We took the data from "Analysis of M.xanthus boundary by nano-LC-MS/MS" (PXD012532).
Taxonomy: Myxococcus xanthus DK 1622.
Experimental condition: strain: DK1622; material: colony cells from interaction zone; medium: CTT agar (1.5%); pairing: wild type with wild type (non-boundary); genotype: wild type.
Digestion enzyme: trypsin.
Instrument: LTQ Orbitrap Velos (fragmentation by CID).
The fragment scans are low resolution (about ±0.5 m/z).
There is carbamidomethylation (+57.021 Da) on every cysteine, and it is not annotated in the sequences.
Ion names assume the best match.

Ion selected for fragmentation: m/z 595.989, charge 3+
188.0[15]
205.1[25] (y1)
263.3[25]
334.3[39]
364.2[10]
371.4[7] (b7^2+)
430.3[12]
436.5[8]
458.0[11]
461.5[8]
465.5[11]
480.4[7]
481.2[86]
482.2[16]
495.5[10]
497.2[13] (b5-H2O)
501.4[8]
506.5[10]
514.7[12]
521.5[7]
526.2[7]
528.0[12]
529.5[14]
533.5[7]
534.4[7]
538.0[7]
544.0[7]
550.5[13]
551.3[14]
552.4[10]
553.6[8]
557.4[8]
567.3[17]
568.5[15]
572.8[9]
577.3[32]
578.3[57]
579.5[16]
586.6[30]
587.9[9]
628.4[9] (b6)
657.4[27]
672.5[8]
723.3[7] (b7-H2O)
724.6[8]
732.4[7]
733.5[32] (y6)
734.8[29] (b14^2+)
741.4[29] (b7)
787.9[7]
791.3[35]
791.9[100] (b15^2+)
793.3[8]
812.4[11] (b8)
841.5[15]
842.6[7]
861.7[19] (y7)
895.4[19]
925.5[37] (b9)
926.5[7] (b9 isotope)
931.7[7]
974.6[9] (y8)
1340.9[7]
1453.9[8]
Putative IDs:
* VDGQDLLALKPGFNIW | 99%
PTMs: none | Calculated mass: 1784.9461 Da | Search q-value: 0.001 | Protein's organism: Myxococcus xanthus | Observed mass: 1784.945 Da | Order not shown by the fragments: V1-L6, P11-N14